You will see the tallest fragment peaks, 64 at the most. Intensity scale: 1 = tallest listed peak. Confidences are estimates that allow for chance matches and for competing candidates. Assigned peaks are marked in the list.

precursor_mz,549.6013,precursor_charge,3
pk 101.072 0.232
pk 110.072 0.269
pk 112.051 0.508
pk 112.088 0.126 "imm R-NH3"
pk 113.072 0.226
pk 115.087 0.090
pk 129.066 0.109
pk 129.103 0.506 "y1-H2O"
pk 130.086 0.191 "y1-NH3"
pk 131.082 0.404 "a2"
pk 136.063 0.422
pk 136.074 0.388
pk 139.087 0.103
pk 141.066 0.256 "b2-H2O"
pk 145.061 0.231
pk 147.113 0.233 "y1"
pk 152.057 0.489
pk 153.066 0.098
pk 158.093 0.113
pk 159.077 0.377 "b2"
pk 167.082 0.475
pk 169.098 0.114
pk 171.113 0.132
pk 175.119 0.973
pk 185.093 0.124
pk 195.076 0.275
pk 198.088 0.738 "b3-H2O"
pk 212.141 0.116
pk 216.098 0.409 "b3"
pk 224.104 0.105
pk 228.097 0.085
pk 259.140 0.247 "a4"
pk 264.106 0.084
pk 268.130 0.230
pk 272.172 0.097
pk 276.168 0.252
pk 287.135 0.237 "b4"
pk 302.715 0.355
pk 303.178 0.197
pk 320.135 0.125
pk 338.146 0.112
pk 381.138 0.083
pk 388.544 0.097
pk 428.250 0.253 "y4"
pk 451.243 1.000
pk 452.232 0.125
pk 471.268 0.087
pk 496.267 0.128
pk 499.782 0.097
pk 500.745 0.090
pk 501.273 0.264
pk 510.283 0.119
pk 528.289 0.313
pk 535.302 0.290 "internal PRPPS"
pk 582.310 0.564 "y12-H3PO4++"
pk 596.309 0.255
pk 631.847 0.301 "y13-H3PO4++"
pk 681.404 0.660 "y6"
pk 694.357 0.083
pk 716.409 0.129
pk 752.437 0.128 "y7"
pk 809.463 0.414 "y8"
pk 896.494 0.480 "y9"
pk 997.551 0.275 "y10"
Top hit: ASGAVS(+79.97)PTSGAPRPPSK 98%
Calculated mass: 1645.7825 Da
Bond coverage: 10 of 16
Protein's organism: Neurospora crassa
Observed mass: 1645.782 Da
Order not fixed by the main ion series: A1-S2, V5-P7, P12-R13, P14-S16

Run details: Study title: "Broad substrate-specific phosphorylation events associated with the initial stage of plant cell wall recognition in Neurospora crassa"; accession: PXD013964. organism=Neurospora crassa. Sample conditions: strain: FGSC 2489; genotype: wild type; medium: Vogel's salts, pre-grown on 2% sucrose; treatment: glucomannodextrins; dose: 2 mM; time: 2 minute; extract: IMAC phosphopeptide enrichment. Protease: trypsin. The measurements were made on Q Exactive.